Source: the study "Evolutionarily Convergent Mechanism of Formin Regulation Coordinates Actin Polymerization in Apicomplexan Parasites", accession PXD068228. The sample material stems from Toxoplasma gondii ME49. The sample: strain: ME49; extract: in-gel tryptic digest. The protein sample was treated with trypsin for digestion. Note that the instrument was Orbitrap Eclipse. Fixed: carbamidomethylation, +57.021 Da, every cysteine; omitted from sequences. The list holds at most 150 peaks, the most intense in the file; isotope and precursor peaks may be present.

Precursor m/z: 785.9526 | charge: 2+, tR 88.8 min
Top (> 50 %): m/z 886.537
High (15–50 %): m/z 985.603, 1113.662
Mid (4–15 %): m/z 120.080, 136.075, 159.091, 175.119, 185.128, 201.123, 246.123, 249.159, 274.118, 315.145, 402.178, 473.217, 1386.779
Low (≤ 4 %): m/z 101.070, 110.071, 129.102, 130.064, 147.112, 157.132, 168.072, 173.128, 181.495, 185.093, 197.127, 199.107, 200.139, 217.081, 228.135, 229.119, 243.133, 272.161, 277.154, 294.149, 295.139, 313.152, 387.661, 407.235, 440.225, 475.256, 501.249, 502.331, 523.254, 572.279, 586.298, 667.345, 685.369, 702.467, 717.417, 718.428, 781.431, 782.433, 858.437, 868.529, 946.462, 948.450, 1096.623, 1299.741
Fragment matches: y8 at 886.537 | y9 at 985.603 | y10 at 1113.662 | immonium W at 159.091 | y1 at 175.119 | b2 at 185.128 | internal-SW at 274.118 | internal-SWQ at 402.178 | internal-WQ at 315.145 | y12 at 1386.779 | internal-SI at 201.123 | internal-ASWQ at 473.217 | internal-SW-28 at 246.123 | immonium Q at 101.070 | y8-18 at 868.529 | b6 at 685.369 | y11 at 1299.741 | b3 at 272.161 | b5 at 586.298 | internal-SWQV at 501.249 | b4-18 at 440.225 | internal-PS at 185.093 | internal-SI-28 at 173.128 | a2 at 157.132 | y4 at 502.331 | internal-VP at 197.127 | internal-QV-28 at 200.139 | internal-QV at 228.135
Top candidate: IASWQVPSSILITR
Reliability: very high, 99%
PTMs: none
Formula: C72H119N19O20
Calculated monoisotopic mass: 1569.8879 Da
Backbone bonds with an ion: 7 of 13
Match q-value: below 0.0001
From protein: Sma protein (TGME49_316730, S8ETH3)
Position in protein: 776-789
Protein's organism: Toxoplasma gondii